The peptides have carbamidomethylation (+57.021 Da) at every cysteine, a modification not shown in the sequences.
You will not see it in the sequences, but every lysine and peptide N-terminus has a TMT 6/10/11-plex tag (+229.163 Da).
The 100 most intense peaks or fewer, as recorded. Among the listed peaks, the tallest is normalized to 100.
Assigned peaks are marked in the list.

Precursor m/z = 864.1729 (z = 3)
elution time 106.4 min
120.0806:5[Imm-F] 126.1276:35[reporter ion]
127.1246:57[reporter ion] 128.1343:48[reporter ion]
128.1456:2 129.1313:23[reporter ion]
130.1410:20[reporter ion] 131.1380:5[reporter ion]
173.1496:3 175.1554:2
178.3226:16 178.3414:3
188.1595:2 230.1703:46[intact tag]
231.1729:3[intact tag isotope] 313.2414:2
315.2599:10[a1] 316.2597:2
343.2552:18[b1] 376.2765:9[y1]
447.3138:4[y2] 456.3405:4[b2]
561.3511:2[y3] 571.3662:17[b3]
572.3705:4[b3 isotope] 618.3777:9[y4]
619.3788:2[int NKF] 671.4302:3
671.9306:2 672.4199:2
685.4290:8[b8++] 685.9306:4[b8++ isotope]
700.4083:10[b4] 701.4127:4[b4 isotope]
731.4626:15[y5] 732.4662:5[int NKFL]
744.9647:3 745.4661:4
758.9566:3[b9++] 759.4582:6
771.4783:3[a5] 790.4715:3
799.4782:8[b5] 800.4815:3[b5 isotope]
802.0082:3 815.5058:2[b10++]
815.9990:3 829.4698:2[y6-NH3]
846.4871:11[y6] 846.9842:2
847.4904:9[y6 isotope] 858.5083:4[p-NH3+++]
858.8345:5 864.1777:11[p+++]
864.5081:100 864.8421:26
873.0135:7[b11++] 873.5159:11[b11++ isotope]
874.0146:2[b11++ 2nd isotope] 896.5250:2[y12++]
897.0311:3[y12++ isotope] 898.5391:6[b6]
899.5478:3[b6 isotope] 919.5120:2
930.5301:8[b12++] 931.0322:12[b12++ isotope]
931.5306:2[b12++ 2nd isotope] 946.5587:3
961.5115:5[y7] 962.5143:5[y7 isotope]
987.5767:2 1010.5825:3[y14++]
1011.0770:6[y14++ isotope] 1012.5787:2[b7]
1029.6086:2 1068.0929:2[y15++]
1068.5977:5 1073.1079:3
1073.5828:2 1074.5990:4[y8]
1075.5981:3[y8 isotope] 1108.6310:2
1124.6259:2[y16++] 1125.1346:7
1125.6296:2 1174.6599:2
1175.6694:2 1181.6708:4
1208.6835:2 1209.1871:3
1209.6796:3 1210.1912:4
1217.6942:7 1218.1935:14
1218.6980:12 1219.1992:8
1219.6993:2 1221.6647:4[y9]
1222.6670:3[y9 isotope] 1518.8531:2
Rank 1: IIDEVVNKFLDDLGNAK - high
Modifications: only the fixed ones; Calculated mass: 2589.4986 Da; Precursor mass error: -0.7 ppm; Explained intensity: 64%; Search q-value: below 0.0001

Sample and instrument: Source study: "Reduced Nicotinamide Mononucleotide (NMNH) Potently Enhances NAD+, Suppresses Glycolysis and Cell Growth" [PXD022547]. This one is from Homo sapiens. The sample: material: cultured cells. Digestion was done with trypsin. Instrument = Orbitrap Fusion Lumos; fragmentation = HCD.